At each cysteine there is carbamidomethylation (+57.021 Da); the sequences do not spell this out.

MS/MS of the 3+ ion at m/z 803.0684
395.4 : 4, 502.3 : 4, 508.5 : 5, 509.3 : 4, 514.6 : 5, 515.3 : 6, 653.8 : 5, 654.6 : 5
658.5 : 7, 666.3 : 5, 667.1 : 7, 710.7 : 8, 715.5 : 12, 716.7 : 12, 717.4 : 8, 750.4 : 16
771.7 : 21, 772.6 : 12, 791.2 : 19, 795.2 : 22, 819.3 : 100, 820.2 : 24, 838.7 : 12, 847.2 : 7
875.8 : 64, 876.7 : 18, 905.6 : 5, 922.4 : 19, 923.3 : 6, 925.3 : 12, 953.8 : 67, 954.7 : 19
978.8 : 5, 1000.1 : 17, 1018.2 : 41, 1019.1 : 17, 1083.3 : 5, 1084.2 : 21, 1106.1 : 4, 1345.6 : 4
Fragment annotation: 502.3 b5 | 666.3 y12++ | 819.3 y15++ | 875.8 y16++ | 925.3 y17++ | 953.8 y18++ | 1018.2 y19++
Possible identities:
  AGLMEGVLGFTGEENVQGESVKR (good)
PTMs: none; Precursor mass error: -0.6 ppm; Explained intensity: 45%; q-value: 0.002; From protein: Fructose-1,6-bisphosphatase class 1 (fbp, B1XNG1); Precursor neutral mass: 2406.183 Da

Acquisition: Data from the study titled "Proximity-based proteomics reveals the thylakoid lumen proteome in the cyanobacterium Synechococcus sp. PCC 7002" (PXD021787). Species listed for the study: Synechococcus sp. and Picosynechococcus sp. PCC 7002. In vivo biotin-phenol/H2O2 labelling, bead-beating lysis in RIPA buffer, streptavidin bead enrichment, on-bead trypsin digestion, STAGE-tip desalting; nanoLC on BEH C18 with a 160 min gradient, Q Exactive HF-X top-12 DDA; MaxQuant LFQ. Conditions of this sample: strain: PCC 7002; material: cells; medium: A+ medium, 37 °C, continuous light; treatment: biotin-phenol 2.5 mM 30 min then H2O2 10 mM 1 min (APEX2 labelling); extract: streptavidin enrichment of biotinylated proteins, on-bead trypsin digest. Protease used: trypsin. Spectra from Q Exactive HF-X. MS2 resolution: low (0.5 m/z tolerance).